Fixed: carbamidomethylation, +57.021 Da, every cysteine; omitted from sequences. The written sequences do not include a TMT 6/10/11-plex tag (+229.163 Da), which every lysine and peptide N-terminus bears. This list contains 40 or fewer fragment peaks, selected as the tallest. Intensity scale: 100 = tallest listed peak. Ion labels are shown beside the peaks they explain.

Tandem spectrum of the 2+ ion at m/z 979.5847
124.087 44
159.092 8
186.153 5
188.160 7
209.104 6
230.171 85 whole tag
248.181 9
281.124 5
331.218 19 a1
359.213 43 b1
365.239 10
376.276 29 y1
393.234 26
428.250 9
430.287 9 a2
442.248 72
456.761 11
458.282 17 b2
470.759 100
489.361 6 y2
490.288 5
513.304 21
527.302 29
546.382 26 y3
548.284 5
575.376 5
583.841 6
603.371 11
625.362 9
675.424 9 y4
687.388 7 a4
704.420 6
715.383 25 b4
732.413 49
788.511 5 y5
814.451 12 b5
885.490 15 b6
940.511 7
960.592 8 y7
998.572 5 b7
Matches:
* EVE(+14.02)NVAITALEGLK [0.90]
Modified residues: methylation on E3 | Error: +2.4 ppm | Intensity explained: 41% | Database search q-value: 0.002 | Protein: Creatine kinase S-type, mitochondrial (Ckmt2, Q6P8J7) | Observed mass: 1957.155 Da | Order not fixed by the main ion series: E3-N4, T8-A9

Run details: Species sampled: Mus musculus. Conditions of this sample: strain: C57BL/6 background; material: tibialis anterior muscle; health: mixed: healthy and Duchenne muscular dystrophy models; multiplexed genotypes: wild type, mdx, mdx52 (3 mice each); fraction: IEF fraction 47. Proteins were digested with trypsin. Instrument: Q Exactive, HCD.